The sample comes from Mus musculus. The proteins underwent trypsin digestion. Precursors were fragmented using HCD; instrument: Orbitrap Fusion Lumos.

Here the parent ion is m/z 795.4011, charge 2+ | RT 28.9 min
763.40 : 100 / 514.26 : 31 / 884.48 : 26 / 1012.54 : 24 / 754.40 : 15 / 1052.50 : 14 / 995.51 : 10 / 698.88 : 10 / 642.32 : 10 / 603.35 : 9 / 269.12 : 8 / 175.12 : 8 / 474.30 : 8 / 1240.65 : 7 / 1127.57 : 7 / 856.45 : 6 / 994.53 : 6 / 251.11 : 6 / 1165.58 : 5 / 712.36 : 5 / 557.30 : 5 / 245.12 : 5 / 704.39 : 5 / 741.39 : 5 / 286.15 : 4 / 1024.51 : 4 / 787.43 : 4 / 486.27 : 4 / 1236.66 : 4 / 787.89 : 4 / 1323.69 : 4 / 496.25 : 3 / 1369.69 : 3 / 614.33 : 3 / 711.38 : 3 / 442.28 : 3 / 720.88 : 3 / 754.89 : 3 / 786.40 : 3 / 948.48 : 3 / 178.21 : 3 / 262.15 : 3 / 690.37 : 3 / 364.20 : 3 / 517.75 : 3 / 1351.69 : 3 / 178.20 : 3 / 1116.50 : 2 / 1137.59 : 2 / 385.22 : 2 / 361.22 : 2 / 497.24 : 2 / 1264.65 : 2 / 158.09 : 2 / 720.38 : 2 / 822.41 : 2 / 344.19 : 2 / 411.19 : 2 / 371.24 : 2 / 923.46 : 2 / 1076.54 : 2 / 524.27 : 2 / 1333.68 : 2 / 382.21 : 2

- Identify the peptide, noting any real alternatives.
  ERLDQPM[Oxidation]TEIVSR [high]

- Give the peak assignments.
  158.09 y1-NH3, 175.12 y1, 245.12 y2-NH3, 262.15 y2, 269.12 b2-NH3, 286.15 b2, 344.19 y3-NH3, 361.22 y3, 371.24 a3, 382.21 b3-NH3, 385.22 int(RLD), 474.30 y4, 486.27 a4, 496.25 b4-H2O, 497.24 b4-NH3, 514.26 b4, 603.35 y5, 614.33 a5, 642.32 b5, 704.39 y6, 763.40 p-CH4SO++, 786.40 p-H2O++, 787.43 y7-CH4SO, 822.41 b7-CH4SO, 884.48 y8-CH4SO, 923.46 b8-CH4SO, 948.48 y8, 1012.54 y9-CH4SO, 1052.50 b9-CH4SO, 1076.54 y9, 1116.50 b9, 1127.57 y10-CH4SO, 1165.58 b10-CH4SO, 1240.65 y11-CH4SO, 1264.65 b11-CH4SO, 1351.69 b12-CH4SO